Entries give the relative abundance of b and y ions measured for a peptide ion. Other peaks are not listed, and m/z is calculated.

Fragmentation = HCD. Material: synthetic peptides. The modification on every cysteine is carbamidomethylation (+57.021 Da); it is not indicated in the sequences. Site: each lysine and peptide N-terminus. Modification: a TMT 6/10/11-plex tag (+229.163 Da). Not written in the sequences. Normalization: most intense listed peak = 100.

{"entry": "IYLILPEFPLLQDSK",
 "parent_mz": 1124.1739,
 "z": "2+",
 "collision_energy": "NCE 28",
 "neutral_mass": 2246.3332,
 "Mz": [343.254, 376.276, 463.308, 506.318, 578.335, 619.402, 701.893, 706.393, 732.486, 758.435, 819.477, 845.570, 1029.614, 1071.665, 1176.683, 1218.734, 1305.725, 1402.778, 1515.862, 1541.954, 1628.946, 1742.030, 1785.040, 1905.094],
 "abundance": [15, 3, 19, 14, 4, 31, 3, 5, 58, 2, 4, 92, 19, 5, 7, 8, 3, 100, 30, 1, 11, 5, 4, 7],
 "assignment": ["b1", "y1", "y2", "b2", "y3", "b3", "y10^2+", "y4", "b4", "y11^2+", "y5", "b5", "y7", "b7", "y8", "b8", "y9", "y10", "y11", "b11", "y12", "y13", "b13", "y14"]}

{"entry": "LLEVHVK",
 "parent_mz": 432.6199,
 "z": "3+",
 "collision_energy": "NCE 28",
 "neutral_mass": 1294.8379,
 "Mz": [306.705, 343.254, 356.239, 376.276, 411.258, 456.338, 460.792, 475.344, 477.303, 585.381, 612.403, 684.449, 711.471, 821.508],
 "abundance": [61, 5, 32, 73, 57, 10, 8, 100, 2, 74, 15, 72, 1, 2],
 "assignment": ["y3^2+", "b1", "y4^2+", "y1", "b5^2+", "b2", "b6^2+", "y2", "y6^2+", "b3", "y3", "b4", "y4", "b5"]}

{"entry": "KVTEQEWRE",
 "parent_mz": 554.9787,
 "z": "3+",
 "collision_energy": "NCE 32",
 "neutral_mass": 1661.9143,
 "Mz": [148.060, 294.218, 304.162, 343.752, 394.276, 458.797, 490.241, 522.826, 587.348, 619.283, 680.387, 747.342, 876.385, 977.432, 1076.501],
 "abundance": [11, 33, 5, 30, 13, 42, 74, 35, 100, 2, 8, 6, 3, 6, 3],
 "assignment": ["y1", "b1^2+", "y2", "b2^2+", "b3^2+", "b4^2+", "y3", "b5^2+", "b6^2+", "y4", "b7^2+", "y5", "y6", "y7", "y8"]}

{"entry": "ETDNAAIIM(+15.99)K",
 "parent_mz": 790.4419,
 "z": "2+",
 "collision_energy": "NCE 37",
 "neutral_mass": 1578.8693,
 "Mz": [359.213, 376.276, 460.260, 503.302, 523.311, 575.287, 636.395, 689.330, 760.367, 820.516, 831.405, 891.553, 944.489, 1005.596, 1057.573, 1120.623, 1204.608, 1221.671],
 "abundance": [43, 44, 17, 4, 9, 82, 9, 36, 52, 8, 100, 2, 74, 4, 34, 1, 2, 3],
 "assignment": ["b1", "y1", "b2", "y7^2+", "y2", "b3", "y3", "b4", "b5", "y5", "b6", "y6", "b7", "y7", "b8", "y8", "b9", "y9"]}

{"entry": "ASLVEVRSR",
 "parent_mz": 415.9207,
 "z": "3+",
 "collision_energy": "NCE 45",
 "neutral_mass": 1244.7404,
 "Mz": [175.119, 209.630, 259.164, 262.151, 301.207, 323.685, 373.219, 388.239, 418.252, 429.761, 501.323, 517.320, 600.392, 646.363, 729.434, 745.432, 945.548],
 "abundance": [41, 3, 33, 25, 38, 2, 3, 100, 1, 2, 41, 3, 9, 4, 9, 3, 1],
 "assignment": ["y1", "y3^2+", "y4^2+", "y2", "b1", "y5^2+", "y6^2+", "b2", "y3", "y7^2+", "b3", "y4", "b4", "y5", "b5", "y6", "y8"]}

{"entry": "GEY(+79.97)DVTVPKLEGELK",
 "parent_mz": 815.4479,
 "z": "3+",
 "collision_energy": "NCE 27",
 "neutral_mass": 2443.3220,
 "Mz": [287.192, 376.276, 416.234, 489.360, 675.424, 686.434, 735.968, 764.397, 774.291, 786.492, 820.939, 836.026, 873.359, 885.460, 974.407, 1073.475],
 "abundance": [7, 23, 5, 8, 14, 100, 12, 17, 26, 11, 12, 25, 9, 16, 8, 22],
 "assignment": ["b1", "y1", "b2", "y2", "y4", "y8^2+", "y9^2+", "b9^2+", "b4", "y10^2+", "b10^2+", "y11^2+", "b5", "b11^2+", "b6", "b7"]}

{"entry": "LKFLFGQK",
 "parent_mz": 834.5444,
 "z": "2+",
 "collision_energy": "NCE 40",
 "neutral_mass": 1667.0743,
 "Mz": [343.254, 376.276, 561.356, 663.421, 700.512, 708.424, 821.508, 847.581, 960.665, 968.577, 1107.733, 1292.813],
 "abundance": [21, 100, 32, 15, 51, 29, 16, 43, 23, 25, 15, 12],
 "assignment": ["b1", "y1", "y3", "y7^2+", "b2", "y4", "y5", "b3", "b4", "y6", "b5", "b7"]}

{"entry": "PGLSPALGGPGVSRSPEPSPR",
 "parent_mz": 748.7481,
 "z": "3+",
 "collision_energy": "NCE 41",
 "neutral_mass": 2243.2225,
 "Mz": [175.119, 272.172, 359.204, 384.244, 456.257, 497.328, 584.361, 633.333, 682.352, 690.355, 738.430, 746.897, 752.450, 769.384, 781.946, 830.942, 865.534, 874.458, 894.994, 922.556, 931.000, 959.511, 979.577, 987.036, 1035.563],
 "abundance": [17, 15, 4, 20, 100, 22, 37, 2, 15, 3, 7, 3, 30, 14, 4, 11, 8, 7, 16, 7, 3, 4, 11, 4, 5],
 "assignment": ["y1", "y2", "y3", "b2", "y4", "b3", "b4", "y12^2+", "y6", "y14^2+", "b14^2+", "y15^2+", "b6", "y7", "b15^2+", "y17^2+", "b7", "y18^2+", "b17^2+", "b8", "y19^2+", "y20^2+", "b9", "b19^2+", "b20^2+"]}

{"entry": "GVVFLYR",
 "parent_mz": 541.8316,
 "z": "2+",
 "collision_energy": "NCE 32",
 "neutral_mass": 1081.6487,
 "Mz": [175.119, 287.192, 338.182, 386.260, 451.266, 485.328, 598.335, 632.397, 697.403, 745.481, 796.472, 908.544],
 "abundance": [95, 11, 8, 18, 3, 42, 7, 92, 13, 100, 9, 34],
 "assignment": ["y1", "b1", "y2", "b2", "y3", "b3", "y4", "b4", "y5", "b5", "y6", "b6"]}

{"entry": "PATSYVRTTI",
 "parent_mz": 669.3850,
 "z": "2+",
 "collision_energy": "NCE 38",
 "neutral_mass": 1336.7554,
 "Mz": [132.102, 233.150, 327.223, 334.197, 398.260, 490.298, 499.308, 502.790, 553.314, 586.340, 589.367, 603.838, 749.403, 752.430, 839.462, 848.472, 940.510, 1011.547],
 "abundance": [9, 27, 4, 5, 42, 14, 29, 81, 15, 70, 10, 41, 100, 11, 27, 52, 29, 26],
 "assignment": ["y1", "y2", "b1", "y3", "b2", "y4", "b3", "b7^2+", "b8^2+", "b4", "y5", "b9^2+", "b5", "y6", "y7", "b6", "y8", "y9"]}